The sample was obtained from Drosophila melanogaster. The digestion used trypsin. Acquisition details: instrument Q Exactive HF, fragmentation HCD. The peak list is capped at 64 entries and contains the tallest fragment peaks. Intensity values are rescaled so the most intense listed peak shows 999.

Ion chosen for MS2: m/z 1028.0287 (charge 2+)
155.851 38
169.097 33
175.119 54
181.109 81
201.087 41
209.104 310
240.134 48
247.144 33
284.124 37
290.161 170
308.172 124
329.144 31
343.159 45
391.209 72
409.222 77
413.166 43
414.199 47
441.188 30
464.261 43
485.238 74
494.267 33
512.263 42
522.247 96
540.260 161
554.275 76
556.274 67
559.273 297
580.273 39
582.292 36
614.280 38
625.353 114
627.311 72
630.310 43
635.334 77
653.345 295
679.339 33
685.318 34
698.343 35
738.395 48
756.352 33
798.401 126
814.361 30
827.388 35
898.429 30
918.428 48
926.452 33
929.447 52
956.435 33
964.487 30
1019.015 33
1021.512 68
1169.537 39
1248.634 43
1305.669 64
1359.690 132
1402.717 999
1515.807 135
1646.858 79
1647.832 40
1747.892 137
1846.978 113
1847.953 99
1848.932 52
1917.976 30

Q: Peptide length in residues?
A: The peptide is 20 residues long.

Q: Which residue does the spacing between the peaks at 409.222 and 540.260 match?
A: That is a gap of 131.038, so it matches methionine (M) (residue mass 131.040).

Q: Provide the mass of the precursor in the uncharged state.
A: That works out to 2054.043 Da: (m/z − 1.00728) × 2.

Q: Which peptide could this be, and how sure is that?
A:
1) HAVTMLPGGGIGPELMGYVR	99%

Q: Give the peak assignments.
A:
1402.717 → y14
209.104 → b2
653.345 → b6
290.161 → b3-H2O
540.260 → b5
1747.892 → y17
1515.807 → y15
308.172 → b3
625.353 → a6
1846.978 → y18
522.247 → b5-H2O
181.109 → a2
1646.858 → y16
635.334 → b6-H2O
409.222 → b4
391.209 → b4-H2O
1021.512 → y9
1305.669 → y13
175.119 → y1
738.395 → y6
1248.634 → y12
512.263 → a5
284.124 → int(GPE)
494.267 → y4
1019.015 → precursor-H2O 2+
964.487 → y8
1917.976 → y19

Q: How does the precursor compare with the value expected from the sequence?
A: The expected m/z is 1028.0293, making the error -0.6 ppm.